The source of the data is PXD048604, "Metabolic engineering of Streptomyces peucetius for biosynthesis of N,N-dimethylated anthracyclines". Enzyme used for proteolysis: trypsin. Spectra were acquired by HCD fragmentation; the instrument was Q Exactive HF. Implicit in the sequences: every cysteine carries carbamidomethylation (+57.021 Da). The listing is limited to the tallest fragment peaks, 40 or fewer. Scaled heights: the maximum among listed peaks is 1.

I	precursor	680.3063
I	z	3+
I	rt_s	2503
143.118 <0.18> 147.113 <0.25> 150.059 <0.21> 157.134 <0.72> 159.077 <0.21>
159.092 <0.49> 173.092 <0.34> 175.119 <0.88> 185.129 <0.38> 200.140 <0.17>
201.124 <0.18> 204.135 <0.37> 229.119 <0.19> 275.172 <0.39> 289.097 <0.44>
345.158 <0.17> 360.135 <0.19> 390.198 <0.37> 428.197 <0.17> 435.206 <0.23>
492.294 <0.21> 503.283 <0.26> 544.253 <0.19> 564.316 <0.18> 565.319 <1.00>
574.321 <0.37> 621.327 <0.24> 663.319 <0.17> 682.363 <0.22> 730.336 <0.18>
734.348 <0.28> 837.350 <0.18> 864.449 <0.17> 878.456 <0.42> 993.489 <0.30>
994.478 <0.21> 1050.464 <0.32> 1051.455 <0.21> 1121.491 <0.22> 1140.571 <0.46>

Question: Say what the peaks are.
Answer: y_1 = 147.113, y_2 = 204.135, y_3 = 275.172, y_4 = 390.198, y_5 = 503.283, y_6 = 574.321, y_7 = 734.348, y_12 = 1121.491, b_2 = 185.129, b_3 = 345.158, b_6 = 544.253, b_7 = 730.336, a_2 = 157.134, internal-SA = 159.077, internal-LD-CO = 201.124, internal-LD = 229.119, internal-CGA = 289.097, internal-CGAA = 360.135, imm. W = 159.092

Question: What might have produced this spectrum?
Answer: ALCGAAWTSAGDGSCALDAGK (0.99)

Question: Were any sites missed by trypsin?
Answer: No missed sites.